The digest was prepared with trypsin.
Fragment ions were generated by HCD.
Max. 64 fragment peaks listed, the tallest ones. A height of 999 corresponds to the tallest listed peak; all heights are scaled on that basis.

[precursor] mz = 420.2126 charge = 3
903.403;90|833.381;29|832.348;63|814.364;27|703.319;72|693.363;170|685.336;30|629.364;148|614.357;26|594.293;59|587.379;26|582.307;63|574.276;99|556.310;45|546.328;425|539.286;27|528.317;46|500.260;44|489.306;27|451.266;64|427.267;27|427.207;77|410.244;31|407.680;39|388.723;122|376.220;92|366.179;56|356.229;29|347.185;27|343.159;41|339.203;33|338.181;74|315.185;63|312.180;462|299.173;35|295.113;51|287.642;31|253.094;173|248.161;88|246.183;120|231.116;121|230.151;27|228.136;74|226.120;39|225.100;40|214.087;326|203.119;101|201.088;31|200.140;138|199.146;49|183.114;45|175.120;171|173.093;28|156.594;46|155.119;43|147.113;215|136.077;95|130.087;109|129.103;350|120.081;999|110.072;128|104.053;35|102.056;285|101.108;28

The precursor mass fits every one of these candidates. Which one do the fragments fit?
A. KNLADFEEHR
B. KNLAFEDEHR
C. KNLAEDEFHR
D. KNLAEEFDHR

Answer: D
The counts of b and y ions that match are 7 for A, 7 for B, 9 for C and 11 for D.

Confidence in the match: 0.99
Interpreted peaks: imm(F) at 120.081, y2 at 312.180, imm(E) at 102.056, y1 at 175.120, imm(H) at 110.072, y4 at 574.276, y7 at 903.403, y3 at 427.207, y5 at 703.319, y2++ at 156.594, a5 at 528.317, b5 at 556.310, y5-H2O++ at 343.159, b2-NH3 at 226.120, y6-H2O++ at 407.680, int. NLA at 299.173, b3-NH3 at 339.203, b4-NH3 at 410.244, y4++ at 287.642, b3 at 356.229, a1 at 101.108, b5-NH3 at 539.286, b4 at 427.267